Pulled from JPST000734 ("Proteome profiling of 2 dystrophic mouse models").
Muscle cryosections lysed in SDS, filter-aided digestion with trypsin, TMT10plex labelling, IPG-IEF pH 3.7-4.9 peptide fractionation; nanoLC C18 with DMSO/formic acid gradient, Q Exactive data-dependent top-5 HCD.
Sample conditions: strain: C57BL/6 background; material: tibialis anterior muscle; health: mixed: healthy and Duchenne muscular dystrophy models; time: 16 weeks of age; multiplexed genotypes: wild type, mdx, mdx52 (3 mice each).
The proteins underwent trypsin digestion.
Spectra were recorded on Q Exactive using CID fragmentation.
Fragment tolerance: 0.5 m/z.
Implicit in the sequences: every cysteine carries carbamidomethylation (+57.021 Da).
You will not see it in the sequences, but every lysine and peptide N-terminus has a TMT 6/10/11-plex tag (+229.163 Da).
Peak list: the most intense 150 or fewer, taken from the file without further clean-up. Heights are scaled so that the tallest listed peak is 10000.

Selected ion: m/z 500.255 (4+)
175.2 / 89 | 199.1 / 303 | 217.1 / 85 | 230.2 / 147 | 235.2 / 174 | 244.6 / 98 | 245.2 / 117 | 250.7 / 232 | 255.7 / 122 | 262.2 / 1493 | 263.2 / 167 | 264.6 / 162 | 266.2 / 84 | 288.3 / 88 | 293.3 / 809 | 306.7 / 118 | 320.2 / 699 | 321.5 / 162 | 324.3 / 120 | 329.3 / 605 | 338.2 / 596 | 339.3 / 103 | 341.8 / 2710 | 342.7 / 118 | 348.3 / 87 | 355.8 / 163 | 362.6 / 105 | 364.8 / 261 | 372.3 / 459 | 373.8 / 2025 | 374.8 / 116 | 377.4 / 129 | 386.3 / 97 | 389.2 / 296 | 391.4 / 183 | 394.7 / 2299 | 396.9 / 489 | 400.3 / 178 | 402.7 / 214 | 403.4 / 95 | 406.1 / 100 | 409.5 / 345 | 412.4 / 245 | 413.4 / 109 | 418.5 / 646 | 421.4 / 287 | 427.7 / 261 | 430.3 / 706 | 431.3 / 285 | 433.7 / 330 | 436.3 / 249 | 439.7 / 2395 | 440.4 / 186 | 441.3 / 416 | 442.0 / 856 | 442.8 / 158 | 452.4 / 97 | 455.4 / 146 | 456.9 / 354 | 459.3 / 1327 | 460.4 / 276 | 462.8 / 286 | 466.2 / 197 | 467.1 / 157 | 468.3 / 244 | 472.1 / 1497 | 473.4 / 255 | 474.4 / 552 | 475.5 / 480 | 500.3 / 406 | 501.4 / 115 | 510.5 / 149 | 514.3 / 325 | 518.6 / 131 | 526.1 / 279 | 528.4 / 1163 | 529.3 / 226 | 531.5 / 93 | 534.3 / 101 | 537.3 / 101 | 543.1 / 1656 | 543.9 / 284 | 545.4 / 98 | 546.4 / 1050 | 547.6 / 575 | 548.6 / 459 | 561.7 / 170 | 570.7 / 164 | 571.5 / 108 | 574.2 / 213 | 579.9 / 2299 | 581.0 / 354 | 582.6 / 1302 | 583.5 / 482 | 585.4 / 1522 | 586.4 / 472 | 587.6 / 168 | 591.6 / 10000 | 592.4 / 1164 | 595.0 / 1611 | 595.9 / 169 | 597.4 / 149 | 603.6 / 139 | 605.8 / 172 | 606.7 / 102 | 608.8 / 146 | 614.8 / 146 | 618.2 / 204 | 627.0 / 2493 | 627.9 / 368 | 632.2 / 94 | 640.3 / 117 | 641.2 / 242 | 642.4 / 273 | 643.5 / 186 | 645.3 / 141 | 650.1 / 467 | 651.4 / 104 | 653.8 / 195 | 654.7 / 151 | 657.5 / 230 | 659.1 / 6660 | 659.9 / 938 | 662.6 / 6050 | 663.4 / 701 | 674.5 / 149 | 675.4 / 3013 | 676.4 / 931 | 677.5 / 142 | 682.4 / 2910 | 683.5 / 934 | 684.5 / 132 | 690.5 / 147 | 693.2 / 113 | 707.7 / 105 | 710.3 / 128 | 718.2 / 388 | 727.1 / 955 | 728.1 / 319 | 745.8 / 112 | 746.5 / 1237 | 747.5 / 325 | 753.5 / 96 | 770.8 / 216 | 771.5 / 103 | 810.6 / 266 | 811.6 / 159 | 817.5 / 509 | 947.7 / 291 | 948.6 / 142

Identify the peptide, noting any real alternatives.
#1 AASSEAAPHHQPPPESR - very high, 99%

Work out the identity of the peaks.
- 262.2: y2
- 293.3: y5(2+)
- 341.8: y6(2+)
- 372.3: b2
- 373.8: b6(2+)
- 394.7: y10(3+)
- 439.7: b11(3+)
- 441.3: b3-H2O
- 442.0: y12(3+)
- 459.3: b3
- 460.4: b3+i
- 472.1: b12(3+)
- 474.4: y8(2+)
- 528.4: b4-H2O
- 529.3: b4-H2O+i
- 543.1: y9(2+) or y15(3+)
- 546.4: b4
- 579.9: b15(3+)
- 585.4: y5
- 586.4: y5+i
- 591.6: y10(2+)
- 595.0: b10(2+)
- 627.0: y11(2+)
- 659.1: b11(2+)
- 662.6: y12(2+)
- 675.4: b5
- 676.4: b5+i
- 682.4: y6
- 683.5: y6+i
- 727.1: y13(2+)
- 746.5: b6
- 747.5: b6+i
- 810.6: y7
- 811.6: y7+i
- 817.5: b7

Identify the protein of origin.
Striated muscle-specific serine/threonine-protein kinase (Speg, Q62407), residues 2112 to 2128.

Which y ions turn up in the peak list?
y2, y5, y6, y7, y8, y10, y11, y12 and y13.